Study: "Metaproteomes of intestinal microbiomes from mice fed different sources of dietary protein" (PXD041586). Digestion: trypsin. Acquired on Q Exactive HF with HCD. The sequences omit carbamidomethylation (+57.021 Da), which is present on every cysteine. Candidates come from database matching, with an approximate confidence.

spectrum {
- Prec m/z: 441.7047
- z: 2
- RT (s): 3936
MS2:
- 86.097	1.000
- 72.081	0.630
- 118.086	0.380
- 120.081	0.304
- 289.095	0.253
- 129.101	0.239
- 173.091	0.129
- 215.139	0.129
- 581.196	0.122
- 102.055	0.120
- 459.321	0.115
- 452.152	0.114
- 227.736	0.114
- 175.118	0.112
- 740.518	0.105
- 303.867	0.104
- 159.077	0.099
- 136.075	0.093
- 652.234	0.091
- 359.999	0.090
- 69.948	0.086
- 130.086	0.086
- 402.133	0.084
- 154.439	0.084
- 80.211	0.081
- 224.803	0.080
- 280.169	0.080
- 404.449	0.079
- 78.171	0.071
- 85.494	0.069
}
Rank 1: CQYEALV, probability 95%
Chemical formula: C38H59N9O13S | Calculated monoisotopic mass: 881.3953 Da | Mass error: -0.5 ppm | Share of listed intensity explained: 55% | Neutral mass: 881.395 Da
Ion assignments: [(72.08, "imm(V)"), (86.10, "imm(L/I)"), (102.06, "imm(E)"), (118.09, "y1"), (136.08, "imm(Y)"), (289.10, "b2"), (452.15, "b3"), (581.20, "b4"), (652.23, "b5")]